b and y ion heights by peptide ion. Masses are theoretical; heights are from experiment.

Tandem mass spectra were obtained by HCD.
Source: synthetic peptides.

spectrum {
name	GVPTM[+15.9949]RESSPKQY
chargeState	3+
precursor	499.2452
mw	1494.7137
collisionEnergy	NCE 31
104.051=2 imm(M)
157.097=49 b2
182.081=100 y1
254.150=6 b3
310.140=19 y2
437.708=5 b8²⁺
438.235=6 y3
535.287=14 y4
571.269=27 y9²⁺
621.793=28 y10²⁺
670.319=69 y11²⁺
719.853=3 y12²⁺
}

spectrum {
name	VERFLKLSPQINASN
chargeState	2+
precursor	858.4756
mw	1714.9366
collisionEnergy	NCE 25
133.061=20 y1
229.118=23 b2
405.173=19 y4
656.393=32 b11²⁺
713.414=34 b12²⁺
743.368=75 y7
748.933=100 b13²⁺
773.467=33 b6
792.449=93 b14²⁺
830.400=59 y8
886.551=65 b7
973.583=62 b8
1071.579=21 y10
1198.694=19 b10
1311.778=51 b11
}

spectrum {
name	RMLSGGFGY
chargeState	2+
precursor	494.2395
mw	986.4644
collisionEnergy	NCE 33
182.081=100 y1
239.103=71 y2
273.147=1 b5²⁺
288.149=3 b2
301.658=2 b6²⁺
375.192=1 b7²⁺
386.171=3 y3
401.233=7 b3
403.703=1 b8²⁺
488.265=4 b4
545.286=7 b5
587.246=1 y6
602.308=57 b6
749.376=32 b7
806.398=43 b8
}

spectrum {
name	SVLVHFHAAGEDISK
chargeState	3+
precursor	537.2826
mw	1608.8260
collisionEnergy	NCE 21
147.113=2 y1
187.108=22 b2
234.145=1 y2
300.192=7 b3
347.229=3 y3
395.701=2 y8²⁺
399.260=2 b4
410.727=7 b7²⁺
446.245=6 b8²⁺
464.230=1 y9²⁺
481.764=4 b9²⁺
510.275=1 b10²⁺
536.319=2 b5
574.796=1 b11²⁺
591.298=1 y5
606.294=21 y11²⁺
632.309=6 b12²⁺
648.320=5 y6
655.828=27 y12²⁺
683.388=1 b6
688.852=1 b13²⁺
712.370=100 y13²⁺
719.357=5 y7
732.367=2 b14²⁺
761.904=1 y14²⁺
790.394=4 y8
820.446=1 b7
1074.521=1 y10
}

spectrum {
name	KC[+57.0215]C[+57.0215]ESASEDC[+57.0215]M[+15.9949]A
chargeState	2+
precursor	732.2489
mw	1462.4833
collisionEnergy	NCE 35
237.090=100 y2
289.133=25 b2
397.121=37 y3
449.164=10 b3
512.148=15 y4
534.192=14 b9²⁺
578.206=29 b4
665.238=23 b5
728.223=6 y6
736.275=55 b6
823.307=31 b7
952.350=36 b8
1067.377=50 b9
1227.407=19 b10
}

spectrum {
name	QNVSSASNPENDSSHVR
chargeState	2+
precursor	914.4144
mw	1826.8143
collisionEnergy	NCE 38
175.119=19 y1
243.109=41 b2
342.177=21 b3
520.741=13 y9²⁺
585.310=52 y5
700.337=5 y6
814.380=24 y7
1040.476=100 y9
1154.518=17 y10
1241.551=28 y11
1312.588=8 y12
1399.620=7 y13
1486.652=14 y14
}

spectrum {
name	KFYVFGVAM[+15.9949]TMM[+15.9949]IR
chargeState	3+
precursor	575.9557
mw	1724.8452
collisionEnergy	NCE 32
175.119=27 y1
276.171=7 b2
283.643=4 y4²⁺
288.203=14 y2
334.167=9 y5²⁺
343.189=3 b5²⁺
371.700=4 b6²⁺
407.685=10 y6²⁺
421.234=7 b7²⁺
435.238=30 y3
439.234=11 b3
443.203=11 y7²⁺
456.753=6 b8²⁺
538.302=35 b4
566.279=55 y4
594.782=5 y10²⁺
667.327=95 y5
685.371=13 b5
742.392=100 b6
776.374=2 b13²⁺
814.362=32 y6
841.461=68 b7
885.399=27 y7
912.498=36 b8
1188.557=2 y10
}

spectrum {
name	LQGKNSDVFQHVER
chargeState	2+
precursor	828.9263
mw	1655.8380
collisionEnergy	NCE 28
175.119=31 y1
242.150=43 b2
299.171=13 b3
304.162=19 y2
403.230=18 y3
540.289=26 y4
541.309=19 b5
668.347=17 y5
679.844=19 y11²⁺
708.355=100 y12²⁺
743.368=17 b7
772.384=23 y13²⁺
815.416=36 y6
914.484=34 y7
1029.511=16 y8
1116.543=41 y9
1117.564=38 b10
1230.586=64 y10
1415.703=45 y12
}

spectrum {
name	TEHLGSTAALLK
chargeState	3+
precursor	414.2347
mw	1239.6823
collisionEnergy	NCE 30
147.113=62 y1
187.144=13 y3²⁺
222.663=7 y4²⁺
260.197=58 y2
313.151=9 b6²⁺
363.674=7 b7²⁺
368.156=31 b3
373.281=45 y3
444.318=100 y4
481.241=17 b4
505.803=10 y10²⁺
515.355=79 y5
538.262=31 b5
570.325=8 y11²⁺
625.294=23 b6
703.435=9 y7
726.342=14 b7
760.456=12 y8
868.416=10 b9
}

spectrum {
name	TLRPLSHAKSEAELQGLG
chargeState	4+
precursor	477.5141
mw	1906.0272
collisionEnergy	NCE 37
189.123=8 y2
215.139=11 b2
371.240=25 b3
403.238=18 b7²⁺
431.242=3 b12³⁺
438.756=10 b8²⁺
474.256=8 b13³⁺
502.804=12 b9²⁺
511.951=7 b14³⁺
546.320=3 b10²⁺
581.377=14 b5
610.841=14 b11²⁺
611.339=10 b17³⁺
646.359=31 b12²⁺
668.409=24 b6
710.881=100 b13²⁺
767.423=21 b14²⁺
805.468=28 b7
876.505=38 b8
1004.600=6 b9
}

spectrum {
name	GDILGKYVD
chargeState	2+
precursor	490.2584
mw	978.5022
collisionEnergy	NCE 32
134.045=24 y1
173.056=11 b2
233.113=7 y2
286.140=58 b3
396.177=13 y3
399.224=9 b4
456.245=4 b5
524.271=11 y4
581.293=100 y5
584.340=6 b6
694.377=56 y6
747.404=29 b7
807.461=4 y7
846.472=5 b8
}